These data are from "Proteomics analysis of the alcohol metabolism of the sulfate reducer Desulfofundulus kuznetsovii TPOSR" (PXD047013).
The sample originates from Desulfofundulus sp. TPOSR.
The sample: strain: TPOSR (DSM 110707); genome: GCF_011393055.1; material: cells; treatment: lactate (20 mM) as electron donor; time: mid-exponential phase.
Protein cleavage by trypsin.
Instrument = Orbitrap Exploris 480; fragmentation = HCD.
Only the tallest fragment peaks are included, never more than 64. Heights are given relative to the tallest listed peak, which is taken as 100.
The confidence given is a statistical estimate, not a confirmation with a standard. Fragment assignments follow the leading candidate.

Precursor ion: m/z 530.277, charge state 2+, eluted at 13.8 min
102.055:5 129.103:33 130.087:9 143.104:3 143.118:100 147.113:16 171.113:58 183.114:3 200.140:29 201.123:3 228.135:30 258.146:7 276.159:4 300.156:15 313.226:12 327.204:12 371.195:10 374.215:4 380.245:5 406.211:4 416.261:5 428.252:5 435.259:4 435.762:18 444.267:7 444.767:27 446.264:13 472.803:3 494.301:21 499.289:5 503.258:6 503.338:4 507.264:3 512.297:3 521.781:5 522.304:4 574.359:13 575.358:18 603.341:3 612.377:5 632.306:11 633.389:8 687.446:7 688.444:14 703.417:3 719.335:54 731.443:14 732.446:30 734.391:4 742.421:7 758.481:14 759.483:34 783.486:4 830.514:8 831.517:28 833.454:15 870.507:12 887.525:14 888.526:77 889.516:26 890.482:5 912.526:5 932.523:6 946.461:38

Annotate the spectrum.
ion	m/z
E immonium	102.06
a2	143.12
b2	171.11
a3	200.14
b3	228.14
GLS internal	258.15
y3	374.22
b5	428.25
y4	503.26
y5	632.31
y6	719.34
y9	946.46

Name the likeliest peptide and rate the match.
- LGGLSEEQAR - near certain, 99%